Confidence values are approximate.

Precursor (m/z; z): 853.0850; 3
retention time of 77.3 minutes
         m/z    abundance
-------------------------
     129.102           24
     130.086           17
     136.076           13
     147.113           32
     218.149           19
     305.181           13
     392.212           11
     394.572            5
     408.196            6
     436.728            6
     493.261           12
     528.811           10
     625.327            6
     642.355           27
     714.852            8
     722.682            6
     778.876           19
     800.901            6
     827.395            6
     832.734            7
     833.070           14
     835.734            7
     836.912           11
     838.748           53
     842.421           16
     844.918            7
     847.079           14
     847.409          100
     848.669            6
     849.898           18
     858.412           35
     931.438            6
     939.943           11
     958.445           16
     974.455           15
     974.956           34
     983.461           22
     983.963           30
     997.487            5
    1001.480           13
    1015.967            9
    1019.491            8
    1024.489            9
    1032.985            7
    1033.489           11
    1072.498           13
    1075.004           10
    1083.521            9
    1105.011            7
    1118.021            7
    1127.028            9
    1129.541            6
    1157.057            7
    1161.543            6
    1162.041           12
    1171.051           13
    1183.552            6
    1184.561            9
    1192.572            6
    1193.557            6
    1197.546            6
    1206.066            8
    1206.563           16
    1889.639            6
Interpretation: [+43.0058]-RTLLDETEERSLNDYSVTSSAK (medium)
Labelled peaks: 847.409 is parent-NH3³⁺; 858.412 is b14²⁺; 974.956 is b16-NH3²⁺; 147.113 is y1; 983.963 is b16²⁺ M+1; 642.355 is b5; 129.102 is y1-H2O; 983.461 is b16²⁺; 218.149 is y2; 778.876 is y14²⁺; 849.898 is b14-NH3²⁺; 130.086 is y1-NH3; 842.421 is y8; 1206.563 is b21²⁺ M+1; 958.445 is y17²⁺; 974.455 is b16-H2O²⁺; 847.079 is parent-H2O³⁺; 1171.051 is y21-NH3²⁺; 305.181 is y3; 1001.480 is b8; 136.076 is imm Y; 1072.498 is y19²⁺; 493.261 is y5; 1162.041 is b20-NH3²⁺; 392.212 is y4; 1033.489 is b17²⁺ M+1; 939.943 is b15²⁺; 1075.004 is b18-NH3²⁺; 1024.489 is b17-NH3²⁺; 1083.521 is b18²⁺; 1184.561 is y11; 1127.028 is b19²⁺; 1015.967 is y18²⁺; 1206.066 is b21²⁺; 1032.985 is b17²⁺; 1118.021 is b19-H2O²⁺; 625.327 is b5-NH3; 1161.543 is b20-H2O²⁺; 1197.546 is b21-NH3²⁺; 436.728 is b7²⁺; 931.438 is b15-NH3²⁺; 800.901 is b13²⁺

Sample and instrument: The origin of the sample is Trichoplusia ni. The sample: strain: High Five cells; material: purified recombinant human UBR4/KCMF1/CALM1 complex with copurified insect proteins; extract: HisTrap affinity and size-exclusion purification. The digesting enzyme was trypsin. Acquisition: HCD on Orbitrap Exploris 480.